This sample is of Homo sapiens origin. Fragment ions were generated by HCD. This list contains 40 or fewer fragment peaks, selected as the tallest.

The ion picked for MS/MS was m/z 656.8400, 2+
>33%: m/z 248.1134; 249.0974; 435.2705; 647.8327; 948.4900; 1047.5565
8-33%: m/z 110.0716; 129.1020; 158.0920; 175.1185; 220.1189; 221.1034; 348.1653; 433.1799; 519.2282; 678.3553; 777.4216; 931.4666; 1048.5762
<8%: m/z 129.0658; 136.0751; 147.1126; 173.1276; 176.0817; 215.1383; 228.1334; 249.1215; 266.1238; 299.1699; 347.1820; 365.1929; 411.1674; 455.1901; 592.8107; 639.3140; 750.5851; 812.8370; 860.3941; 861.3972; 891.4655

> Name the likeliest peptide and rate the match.
1. QHVGNVQDFLR, probability 0.99

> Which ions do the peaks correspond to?
110.07 = H immonium | 158.09 = y1-NH3 | 175.12 = y1 | 228.13 = internal-VQ | 248.11 = b2-H2O | 249.10 = b2-NH3 | 266.12 = b2 | 347.18 = b3-H2O | 348.17 = b3-NH3 | 365.19 = b3 | 435.27 = y3 | 519.23 = b5-NH3 | 592.81 = y10++ | 647.83 = parent-H2O++ | 678.36 = y5 | 777.42 = y6 | 860.39 = b8-H2O | 861.40 = b8-H2O isotope | 891.47 = y7 | 931.47 = y8-NH3 | 948.49 = y8 | 1047.56 = y9

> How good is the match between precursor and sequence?
Against the calculated m/z of 656.8415, the error is -2.2 ppm.

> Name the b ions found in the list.
b2 and b3.

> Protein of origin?
NudC domain-containing protein 3 (NUDCD3, Q8IVD9), residues 18 to 28.

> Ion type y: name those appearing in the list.
y1, y3, y5, y6, y7, y8, y9 and y10.